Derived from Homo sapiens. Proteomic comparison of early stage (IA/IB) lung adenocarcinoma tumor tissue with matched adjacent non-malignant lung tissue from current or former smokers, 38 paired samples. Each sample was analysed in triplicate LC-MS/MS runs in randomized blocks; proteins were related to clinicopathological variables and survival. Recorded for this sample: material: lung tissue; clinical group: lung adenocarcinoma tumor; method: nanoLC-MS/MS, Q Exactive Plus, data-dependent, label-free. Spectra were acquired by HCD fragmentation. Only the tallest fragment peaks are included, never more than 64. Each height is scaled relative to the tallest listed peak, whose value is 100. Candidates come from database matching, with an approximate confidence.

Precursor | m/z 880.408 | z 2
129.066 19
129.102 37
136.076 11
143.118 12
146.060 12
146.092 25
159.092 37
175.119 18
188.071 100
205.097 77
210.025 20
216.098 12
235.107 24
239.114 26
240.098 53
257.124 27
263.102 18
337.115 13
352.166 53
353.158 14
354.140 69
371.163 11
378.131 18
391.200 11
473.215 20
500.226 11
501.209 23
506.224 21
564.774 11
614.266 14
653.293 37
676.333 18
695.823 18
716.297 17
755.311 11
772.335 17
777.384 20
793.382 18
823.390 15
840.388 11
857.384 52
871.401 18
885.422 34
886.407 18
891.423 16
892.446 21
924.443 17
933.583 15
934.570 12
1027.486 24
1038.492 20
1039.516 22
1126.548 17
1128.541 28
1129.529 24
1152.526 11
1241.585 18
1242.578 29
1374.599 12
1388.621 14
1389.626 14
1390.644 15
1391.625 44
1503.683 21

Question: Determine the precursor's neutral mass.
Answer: In daltons, 1758.801, from (m/z − 1.00728) × 2.

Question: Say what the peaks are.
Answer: 205.097 is y1, 354.140 is b3-NH3, 352.166 is y2, 240.098 is b2-NH3, 857.384 is y6, 1391.625 is b12-NH3, 159.092 is imm(W), 885.422 is b8-H2O, 1242.578 is y10, 1128.541 is y9, 257.124 is b2, 239.114 is b2-H2O, 235.107 is int(DF-CO), 1027.486 is y8, 1129.529 is b10-NH3, 501.209 is b4-NH3, 506.224 is int(KDFD), 1503.683 is y12, 886.407 is b8-NH3, 695.823 is b12-H2O^2+, 378.131 is int(DFD), 263.102 is int(DF), 871.401 is parent-H2O^2+, 772.335 is b7-H2O, 716.297 is b6-NH3, 1390.644 is b12-H2O, 614.266 is y4, 353.158 is b3-H2O, 1389.626 is y11, 216.098 is int(NT), 564.774 is y9^2+, 371.163 is b3, 500.226 is b4-H2O, 391.200 is int(KDF)

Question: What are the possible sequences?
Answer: QQNFNTGIKDFDFW
Confidence in the match: very high
Other possibilities: -